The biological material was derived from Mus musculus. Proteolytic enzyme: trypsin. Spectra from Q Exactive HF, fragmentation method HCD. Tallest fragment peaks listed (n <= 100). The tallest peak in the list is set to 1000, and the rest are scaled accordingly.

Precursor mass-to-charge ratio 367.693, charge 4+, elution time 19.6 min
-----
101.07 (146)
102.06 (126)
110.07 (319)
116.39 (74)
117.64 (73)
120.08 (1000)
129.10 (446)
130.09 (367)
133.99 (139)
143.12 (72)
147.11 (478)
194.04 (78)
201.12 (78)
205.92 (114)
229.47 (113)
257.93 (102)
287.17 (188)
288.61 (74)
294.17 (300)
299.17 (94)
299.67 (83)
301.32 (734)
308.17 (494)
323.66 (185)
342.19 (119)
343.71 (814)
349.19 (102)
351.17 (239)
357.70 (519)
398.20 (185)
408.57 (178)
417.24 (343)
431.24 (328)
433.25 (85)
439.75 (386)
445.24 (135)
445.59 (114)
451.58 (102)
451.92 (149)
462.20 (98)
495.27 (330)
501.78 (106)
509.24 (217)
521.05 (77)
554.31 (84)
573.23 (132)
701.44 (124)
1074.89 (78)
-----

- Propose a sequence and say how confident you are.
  {"TRRNSVFQQGM[+15.9949]K": 0.99}

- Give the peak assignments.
  - 120.08: immonium F
- 357.70: b6^2+
- 308.17: b5^2+
- 147.11: y1
- 129.10: y1-18
- 130.09: y1-17
- 495.27: b8^2+
- 431.24: b7^2+
- 351.17: y3
- 287.17: y3-64
- 101.07: immonium Q
- 349.19: b6-17^2+
- 462.20: y4-17
- 299.17: b5-18^2+

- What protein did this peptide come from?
  Sodium/potassium-transporting ATPase subunit alpha-1 (Atp1a1, Q8VDN2), residues 939 to 950 (not unique: other genes encoding it, 2).

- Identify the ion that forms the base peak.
  The signal at m/z 120.08 is annotated immonium F: the immonium ion of phenylalanine.

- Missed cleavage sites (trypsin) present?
  Missed sites: 2, after R2 and R3.